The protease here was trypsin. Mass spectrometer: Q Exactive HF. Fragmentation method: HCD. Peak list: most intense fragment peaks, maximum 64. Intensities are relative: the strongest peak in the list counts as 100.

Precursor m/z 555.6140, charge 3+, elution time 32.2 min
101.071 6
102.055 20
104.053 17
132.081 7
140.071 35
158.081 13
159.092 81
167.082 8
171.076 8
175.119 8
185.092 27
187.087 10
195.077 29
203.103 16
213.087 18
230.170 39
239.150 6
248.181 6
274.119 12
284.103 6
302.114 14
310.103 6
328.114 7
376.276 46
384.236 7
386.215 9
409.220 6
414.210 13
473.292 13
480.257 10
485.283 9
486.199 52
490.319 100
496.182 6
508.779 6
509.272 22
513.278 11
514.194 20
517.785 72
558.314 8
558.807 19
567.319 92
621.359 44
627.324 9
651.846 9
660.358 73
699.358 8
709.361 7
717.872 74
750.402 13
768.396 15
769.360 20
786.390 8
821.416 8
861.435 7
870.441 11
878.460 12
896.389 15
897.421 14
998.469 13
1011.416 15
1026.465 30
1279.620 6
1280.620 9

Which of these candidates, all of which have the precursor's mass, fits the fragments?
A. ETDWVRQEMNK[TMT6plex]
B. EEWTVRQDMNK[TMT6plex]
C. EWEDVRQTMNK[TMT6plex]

A, that is, ETDWVRQEMNK[TMT6plex]. Tally of matched b and y ions: 10 for A, 4 for B and 4 for C.

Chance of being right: 0.99
Peak annotations: immonium Q = 101.07, a1 = 102.06, immonium M = 104.05, immonium W = 159.09, a2 = 203.10, b2-H2O = 213.09, cleaved tag = 230.17, int. DW-CO = 274.12, int. DW = 302.11, b3-H2O = 328.11, y1 = 376.28, int. VRQ = 384.24, int. RQE = 414.21, y2-NH3 = 473.29, y2 = 490.32, y6-H2O++ = 508.78, y6-NH3++ = 509.27, int. VRQE = 513.28, b4-H2O = 514.19, y6++ = 517.79, y7-H2O++ = 558.31, y7-NH3++ = 558.81, y7++ = 567.32, y3 = 621.36, y8-NH3++ = 651.85, y8++ = 660.36, y9-NH3++ = 709.36, y9++ = 717.87, y4 = 750.40, y10++ = 768.40, b6-H2O = 769.36, y5-NH3 = 861.44, y5 = 878.46, b7-H2O = 897.42, b8-H2O = 1026.47